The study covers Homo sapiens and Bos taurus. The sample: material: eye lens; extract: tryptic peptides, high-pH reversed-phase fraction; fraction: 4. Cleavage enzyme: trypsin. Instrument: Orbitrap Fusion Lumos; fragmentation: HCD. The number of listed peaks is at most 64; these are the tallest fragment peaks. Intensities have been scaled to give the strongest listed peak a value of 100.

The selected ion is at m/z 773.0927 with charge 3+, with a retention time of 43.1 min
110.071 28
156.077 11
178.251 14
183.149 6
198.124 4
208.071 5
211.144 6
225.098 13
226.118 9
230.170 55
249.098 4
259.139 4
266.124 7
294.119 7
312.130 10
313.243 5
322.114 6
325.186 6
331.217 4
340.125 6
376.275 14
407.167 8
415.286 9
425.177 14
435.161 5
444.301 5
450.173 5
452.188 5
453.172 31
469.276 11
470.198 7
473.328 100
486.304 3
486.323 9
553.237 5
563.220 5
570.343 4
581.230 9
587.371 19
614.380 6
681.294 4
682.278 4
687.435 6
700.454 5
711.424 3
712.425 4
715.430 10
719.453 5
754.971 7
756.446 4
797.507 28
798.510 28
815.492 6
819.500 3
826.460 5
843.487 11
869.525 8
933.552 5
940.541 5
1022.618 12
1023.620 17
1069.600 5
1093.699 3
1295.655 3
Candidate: [Acetyl]-ASDHQTQAGK[TMT6plex]PQPLNPK[TMT6plex]
Match confidence: 99%
PTMs: acetylation on the N-terminus, a TMT 6/10/11-plex tag on K10 and a TMT 6/10/11-plex tag on K17 | Chemical formula: C95[13C]8H167N27[15N]2O31 | Precursor mass error: -1.3 ppm | Explained intensity: 59% | Bonds covered: 9 of 16 | Protein match: Beta-crystallin B2 (CRYBB2, P02522) | Neutral mass: 2316.256 Da | Stretches of unproven order: A1-H4, Q7-K10, P11-Q12
Marked peaks:
376.275  y1
473.328  y2
587.371  y3
700.454  y4
797.507  y5
1022.618  y7
453.172  b4
581.230  b5
682.278  b6
1295.655  b10
570.343  y3-NH3
435.161  b4-H2O
563.220  b5-H2O
425.177  a4
553.237  a5
322.114  internal SDH-H2O
325.186  internal PLN
340.125  internal SDH
486.323  internal AGK[TMT6plex]
614.380  internal QAGK[TMT6plex]
110.071  imm. H
230.170  whole tag
798.510  y5 iso1